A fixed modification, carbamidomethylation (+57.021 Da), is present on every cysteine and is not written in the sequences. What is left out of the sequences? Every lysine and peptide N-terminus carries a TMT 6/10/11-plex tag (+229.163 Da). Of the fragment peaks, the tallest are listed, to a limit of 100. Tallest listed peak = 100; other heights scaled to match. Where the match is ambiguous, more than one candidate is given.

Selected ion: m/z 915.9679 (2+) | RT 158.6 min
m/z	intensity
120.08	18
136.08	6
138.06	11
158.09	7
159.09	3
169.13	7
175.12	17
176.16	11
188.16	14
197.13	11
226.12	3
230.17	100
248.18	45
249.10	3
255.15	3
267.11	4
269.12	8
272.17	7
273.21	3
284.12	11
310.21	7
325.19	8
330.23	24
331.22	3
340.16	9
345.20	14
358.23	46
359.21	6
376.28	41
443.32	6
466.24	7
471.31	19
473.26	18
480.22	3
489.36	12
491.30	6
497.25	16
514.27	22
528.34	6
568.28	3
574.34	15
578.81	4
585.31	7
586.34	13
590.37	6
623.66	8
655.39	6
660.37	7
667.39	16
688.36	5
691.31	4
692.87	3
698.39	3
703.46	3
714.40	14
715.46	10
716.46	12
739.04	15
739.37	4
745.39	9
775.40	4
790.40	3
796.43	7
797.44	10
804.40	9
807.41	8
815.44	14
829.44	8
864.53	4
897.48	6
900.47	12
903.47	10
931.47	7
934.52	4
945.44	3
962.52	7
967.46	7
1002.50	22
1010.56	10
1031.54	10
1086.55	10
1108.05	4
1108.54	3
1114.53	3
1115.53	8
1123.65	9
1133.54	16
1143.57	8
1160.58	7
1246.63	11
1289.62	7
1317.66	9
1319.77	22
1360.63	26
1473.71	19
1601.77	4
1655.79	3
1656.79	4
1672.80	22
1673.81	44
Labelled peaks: {"175.12": "y1 +R", "514.27": "y5", "585.31": "y6 +A", "698.39": "y7 +L", "829.44": "y8 +M", "900.47": "y9 +A", "1086.55": "y10 +W", "1143.57": "y11 +G", "1360.63": "y13 +GC", "1473.71": "y14 +L", "358.23": "b1 +Q", "471.31": "b2 +L", "528.34": "b3 +G", "688.36": "b4 +C", "745.39": "b5 +G", "931.47": "b6 +W", "1002.50": "b7 +A", "1133.54": "b8 +M", "1246.63": "b9 +L", "1317.66": "b10 +A", "158.09": "y1-NH3", "497.25": "y5-NH3", "568.28": "y6-NH3", "1115.53": "b8-H2O", "330.23": "a1", "443.32": "a2", "660.37": "a4", "903.47": "a6", "226.12": "int APG", "269.12": "int PGN", "340.16": "int APGN", "159.09": "imm W", "230.17": "cleaved tag"}
Candidate: QLGCGWAMLAPGNAR - 99%
Mods: only the fixed ones
Calculated monoisotopic mass: 1829.9232 Da
Mass error: -1.1 ppm
Cleavages seen: 11 of 14
From protein: Scavenger receptor cysteine-rich domain-containing protein DMBT1 (DMBT1, Q9UGM3)
Position in protein: 534-548
Taxon: Homo sapiens
Residues the ladder does not order: P11-A14

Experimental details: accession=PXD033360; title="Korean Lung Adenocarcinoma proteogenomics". Sample origin: Homo sapiens. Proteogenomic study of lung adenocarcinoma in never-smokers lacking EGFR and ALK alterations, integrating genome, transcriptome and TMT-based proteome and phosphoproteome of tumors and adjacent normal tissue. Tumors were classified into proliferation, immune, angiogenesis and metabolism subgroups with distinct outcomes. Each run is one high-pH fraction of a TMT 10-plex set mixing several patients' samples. Sample details: material: lung tissue; clinical group: never-smoker lung adenocarcinoma without EGFR or ALK alteration; extract: tryptic peptides, high-pH reversed-phase fraction, global proteome; fraction: 18. Protease: trypsin. Fragment spectra were generated by HCD and measured on Q Exactive.